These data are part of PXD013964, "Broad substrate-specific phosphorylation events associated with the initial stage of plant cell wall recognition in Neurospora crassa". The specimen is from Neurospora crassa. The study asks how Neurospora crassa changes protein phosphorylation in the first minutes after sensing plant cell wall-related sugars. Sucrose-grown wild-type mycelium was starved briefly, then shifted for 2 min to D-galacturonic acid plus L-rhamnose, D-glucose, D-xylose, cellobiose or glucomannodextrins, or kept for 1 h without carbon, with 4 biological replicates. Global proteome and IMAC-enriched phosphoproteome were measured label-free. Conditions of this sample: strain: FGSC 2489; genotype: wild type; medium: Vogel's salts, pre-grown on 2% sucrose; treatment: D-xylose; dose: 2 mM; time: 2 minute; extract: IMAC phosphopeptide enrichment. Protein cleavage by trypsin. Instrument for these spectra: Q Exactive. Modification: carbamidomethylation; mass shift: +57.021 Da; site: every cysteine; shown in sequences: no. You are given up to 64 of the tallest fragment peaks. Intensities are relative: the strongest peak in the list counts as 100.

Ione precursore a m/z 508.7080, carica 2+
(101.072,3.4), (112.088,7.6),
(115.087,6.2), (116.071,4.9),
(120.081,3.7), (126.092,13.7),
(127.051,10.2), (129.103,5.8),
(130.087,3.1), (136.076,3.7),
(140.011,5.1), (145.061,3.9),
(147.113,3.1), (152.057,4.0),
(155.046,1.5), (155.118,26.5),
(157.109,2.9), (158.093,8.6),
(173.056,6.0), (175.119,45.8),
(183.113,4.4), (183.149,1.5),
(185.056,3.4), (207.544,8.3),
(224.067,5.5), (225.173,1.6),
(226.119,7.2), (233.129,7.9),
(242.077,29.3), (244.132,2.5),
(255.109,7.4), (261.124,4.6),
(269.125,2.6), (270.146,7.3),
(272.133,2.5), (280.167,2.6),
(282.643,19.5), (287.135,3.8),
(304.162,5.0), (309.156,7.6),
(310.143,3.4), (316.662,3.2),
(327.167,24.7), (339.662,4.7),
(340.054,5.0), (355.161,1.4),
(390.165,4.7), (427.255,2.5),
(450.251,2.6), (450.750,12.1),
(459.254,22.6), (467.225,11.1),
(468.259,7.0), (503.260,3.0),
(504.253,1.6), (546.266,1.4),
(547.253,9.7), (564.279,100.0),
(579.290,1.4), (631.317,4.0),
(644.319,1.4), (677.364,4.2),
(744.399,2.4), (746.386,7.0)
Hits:
1. GDS[Phospho]LPYER - 0.99
Calculated monoisotopic mass: 1015.4012 Da; Explained intensity: 54%; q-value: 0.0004; Source protein: Class E vacuolar protein-sorting machinery protein HSE1 (NCU06500, Q7RYH5); Order taken from the database: G1-D2
Fragment assignments: 112.088 -> Imm-R-NH3, 136.076 -> Imm-Y, 145.061 -> a2, 155.046 -> b2-H2O, 157.109 -> y1-H2O, 158.093 -> y1-NH3, 173.056 -> b2, 175.119 -> y1, 233.129 -> internal PY-CO, 242.077 -> b3-H3PO4, 261.124 -> internal PY, 282.643 -> y4^2, 287.135 -> y2-NH3, 304.162 -> y2, 340.054 -> b3, 355.161 -> b4-H3PO4, 390.165 -> internal PYE, 467.225 -> y3, 546.266 -> y4-H2O, 547.253 -> y4-NH3, 564.279 -> y4, 677.364 -> y5, 746.386 -> y6-H3PO4